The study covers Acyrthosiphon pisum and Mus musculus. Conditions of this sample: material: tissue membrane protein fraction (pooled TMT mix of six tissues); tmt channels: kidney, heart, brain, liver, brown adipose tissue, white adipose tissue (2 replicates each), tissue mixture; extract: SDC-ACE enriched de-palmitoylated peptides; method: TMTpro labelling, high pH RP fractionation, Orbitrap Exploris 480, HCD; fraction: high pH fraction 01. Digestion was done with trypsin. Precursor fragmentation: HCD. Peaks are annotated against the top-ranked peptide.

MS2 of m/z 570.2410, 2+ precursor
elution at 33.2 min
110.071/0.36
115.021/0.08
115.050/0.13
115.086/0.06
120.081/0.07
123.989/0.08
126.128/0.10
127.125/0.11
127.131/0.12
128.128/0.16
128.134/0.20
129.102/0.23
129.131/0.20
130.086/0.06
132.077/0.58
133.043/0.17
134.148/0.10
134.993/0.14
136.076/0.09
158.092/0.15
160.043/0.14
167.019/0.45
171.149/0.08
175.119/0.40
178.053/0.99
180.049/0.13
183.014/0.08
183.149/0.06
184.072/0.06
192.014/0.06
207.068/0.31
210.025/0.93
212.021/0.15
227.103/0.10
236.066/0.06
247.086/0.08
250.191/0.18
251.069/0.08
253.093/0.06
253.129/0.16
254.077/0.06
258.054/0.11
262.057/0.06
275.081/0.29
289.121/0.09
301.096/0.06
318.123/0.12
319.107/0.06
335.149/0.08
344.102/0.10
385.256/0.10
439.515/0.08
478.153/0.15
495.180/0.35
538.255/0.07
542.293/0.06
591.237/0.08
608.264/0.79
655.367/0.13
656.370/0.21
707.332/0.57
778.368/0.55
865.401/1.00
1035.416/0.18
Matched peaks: 175.12 = y1 +R | 335.15 = y2 +C[Carbamidomethyl] | 495.18 = y3 +C[Carbamidomethyl] | 608.26 = y4 +L | 707.33 = y5 +V | 778.37 = y6 +A | 865.40 = y7 +S | 275.08 = b2 +NC[Carbamidomethyl] | 158.09 = y1-NH3 | 318.12 = y2-NH3 | 478.15 = y3-NH3 | 591.24 = y4-NH3 | 258.05 = b2-NH3 | 344.10 = b3-H2O | 247.09 = a2 | 301.10 = internal C[Carbamidomethyl]SA-H2O | 319.11 = internal C[Carbamidomethyl]SA | 133.04 = C(cam) immonium
Suggested sequence: NC[Carbamidomethyl]SAVLC[Carbamidomethyl]C[Carbamidomethyl]R
Assignment confidence: 99%
Mods: carbamidomethylation on C2, carbamidomethylation on C7 and carbamidomethylation on C8
Calculated monoisotopic mass: 1138.4682 Da
Error: -0.6 ppm
Matched intensity: 39%
Backbone bonds with an ion: 7 of 8
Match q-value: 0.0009
Precursor neutral mass: 1138.467 Da
Order taken from the database: N1-C2